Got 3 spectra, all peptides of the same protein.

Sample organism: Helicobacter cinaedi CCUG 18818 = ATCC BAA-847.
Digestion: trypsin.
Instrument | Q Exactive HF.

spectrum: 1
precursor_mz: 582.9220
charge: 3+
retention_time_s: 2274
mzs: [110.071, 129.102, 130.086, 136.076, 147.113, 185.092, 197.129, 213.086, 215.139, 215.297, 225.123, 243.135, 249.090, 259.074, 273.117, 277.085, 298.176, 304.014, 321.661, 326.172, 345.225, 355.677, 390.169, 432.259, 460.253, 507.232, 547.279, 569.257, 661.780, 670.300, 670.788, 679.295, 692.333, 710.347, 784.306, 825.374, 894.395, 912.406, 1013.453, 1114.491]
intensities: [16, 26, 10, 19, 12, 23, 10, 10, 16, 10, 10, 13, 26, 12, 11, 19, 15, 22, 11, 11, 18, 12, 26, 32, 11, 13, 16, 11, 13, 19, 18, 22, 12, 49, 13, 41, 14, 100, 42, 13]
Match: M(ox)EIENTTSDYDREK
Probability correct: 0.99
Fragment ions: 912.406: y7; 710.347: y5; 1013.453: y8; 825.374: y6; 432.259: y3; 129.102: y1-H2O; 249.090: a2; 390.169: b3; 679.295: y11++; 136.076: Imm-Y; 277.085: b2; 670.300: b6-CH4SO; 670.788: y11-NH3++; 547.279: y4; 215.139: int(EI-CO); 894.395: y7-H2O; 243.135: int(EI); 1114.491: y9; 507.232: y8++; 355.677: y5++; 259.074: b2-H2O; 147.113: y1; 692.333: y5-H2O; 326.172: b3-CH4SO; 569.257: b5-CH4SO; 213.086: b2-CH4SO; 130.086: y1-NH3; 225.123: int(EI-H2O)

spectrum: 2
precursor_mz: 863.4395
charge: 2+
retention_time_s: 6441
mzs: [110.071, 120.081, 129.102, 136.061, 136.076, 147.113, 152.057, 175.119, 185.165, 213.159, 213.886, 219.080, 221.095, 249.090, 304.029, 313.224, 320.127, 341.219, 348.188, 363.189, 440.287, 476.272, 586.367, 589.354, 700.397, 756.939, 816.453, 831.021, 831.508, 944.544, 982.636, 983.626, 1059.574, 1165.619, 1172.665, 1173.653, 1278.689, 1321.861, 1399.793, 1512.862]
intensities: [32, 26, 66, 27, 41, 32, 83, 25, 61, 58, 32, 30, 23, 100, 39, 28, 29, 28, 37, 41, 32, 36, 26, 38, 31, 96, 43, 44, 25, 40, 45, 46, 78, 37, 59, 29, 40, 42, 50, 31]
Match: M(ox)TAQLENAYVLLTDK
Probability correct: 0.99
Fragment ions: 249.090: b2; 129.102: y1-H2O; 363.189: y3; 136.076: Imm-Y; 1278.689: y11; 589.354: y5; 1165.619: y10; 476.272: y4; 147.113: y1; 320.127: b3; 221.095: a2

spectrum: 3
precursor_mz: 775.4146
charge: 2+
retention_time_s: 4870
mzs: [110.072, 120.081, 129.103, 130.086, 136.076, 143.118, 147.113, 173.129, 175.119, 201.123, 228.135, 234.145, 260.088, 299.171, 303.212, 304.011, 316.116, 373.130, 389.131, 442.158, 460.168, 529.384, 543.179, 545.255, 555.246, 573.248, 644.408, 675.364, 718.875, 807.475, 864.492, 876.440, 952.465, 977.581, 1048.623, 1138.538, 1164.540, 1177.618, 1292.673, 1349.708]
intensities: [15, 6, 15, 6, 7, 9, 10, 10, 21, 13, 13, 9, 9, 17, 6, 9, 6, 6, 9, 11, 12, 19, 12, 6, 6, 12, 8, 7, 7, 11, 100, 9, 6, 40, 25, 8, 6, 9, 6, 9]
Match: LSGDEAIGYDIIKR
Probability correct: 0.99
Fragment ions: 864.492: y7; 977.581: y8; 1048.623: y9; 175.119: y1; 529.384: y4; 201.123: b2; 573.248: b6; 807.475: y6; 173.129: a2; 260.088: int(SGD); 1349.708: y12; 389.131: int(SGDE); 644.408: y5; 718.875: y13++; 675.364: y12++; 136.076: Imm-Y; 1292.673: y11; 555.246: b6-H2O; 545.255: a6; 303.212: y2; 316.116: int(DEA)

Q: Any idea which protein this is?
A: Chaperonin GroEL (groEL, A0AAI8QI73).

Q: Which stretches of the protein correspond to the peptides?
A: MTAQLENAYVLLTDK (210-224), MEIENTTSDYDREK (350-363), LSGDEAIGYDIIKR (429-442).

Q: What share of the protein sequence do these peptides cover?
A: 43 out of 547 residues (8%).